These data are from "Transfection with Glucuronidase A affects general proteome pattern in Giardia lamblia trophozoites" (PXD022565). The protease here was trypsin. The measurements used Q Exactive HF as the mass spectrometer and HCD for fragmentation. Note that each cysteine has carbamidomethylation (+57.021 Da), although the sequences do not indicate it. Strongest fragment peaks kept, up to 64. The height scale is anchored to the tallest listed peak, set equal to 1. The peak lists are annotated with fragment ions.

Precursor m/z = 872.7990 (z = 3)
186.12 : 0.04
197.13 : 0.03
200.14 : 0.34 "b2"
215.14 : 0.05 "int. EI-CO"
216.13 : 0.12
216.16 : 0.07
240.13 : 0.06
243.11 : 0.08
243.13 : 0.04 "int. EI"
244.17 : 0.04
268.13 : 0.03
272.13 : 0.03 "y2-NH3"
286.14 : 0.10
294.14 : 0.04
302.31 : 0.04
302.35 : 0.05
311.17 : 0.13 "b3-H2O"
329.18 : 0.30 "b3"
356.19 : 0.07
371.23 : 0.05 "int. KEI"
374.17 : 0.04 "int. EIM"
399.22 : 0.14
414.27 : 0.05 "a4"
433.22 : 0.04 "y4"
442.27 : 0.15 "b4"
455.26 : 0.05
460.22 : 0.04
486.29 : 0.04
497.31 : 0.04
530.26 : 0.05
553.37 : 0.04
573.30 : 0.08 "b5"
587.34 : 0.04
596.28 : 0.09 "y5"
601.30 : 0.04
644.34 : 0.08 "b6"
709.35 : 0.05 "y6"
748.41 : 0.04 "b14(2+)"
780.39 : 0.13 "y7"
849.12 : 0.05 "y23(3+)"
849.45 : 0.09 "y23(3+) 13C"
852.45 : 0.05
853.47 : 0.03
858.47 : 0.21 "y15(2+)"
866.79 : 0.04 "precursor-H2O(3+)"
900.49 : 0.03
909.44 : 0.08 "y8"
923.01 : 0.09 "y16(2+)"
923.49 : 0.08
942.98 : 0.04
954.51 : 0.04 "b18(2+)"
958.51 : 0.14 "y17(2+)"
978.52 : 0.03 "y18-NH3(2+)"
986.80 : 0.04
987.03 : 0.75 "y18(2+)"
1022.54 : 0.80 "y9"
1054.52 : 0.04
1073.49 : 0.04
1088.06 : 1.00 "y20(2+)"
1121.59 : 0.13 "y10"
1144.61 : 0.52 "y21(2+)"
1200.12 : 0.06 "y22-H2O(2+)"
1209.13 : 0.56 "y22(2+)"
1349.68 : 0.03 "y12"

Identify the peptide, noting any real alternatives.
* AKEIMAGAEPLRLDVIEALYSGNR (0.99)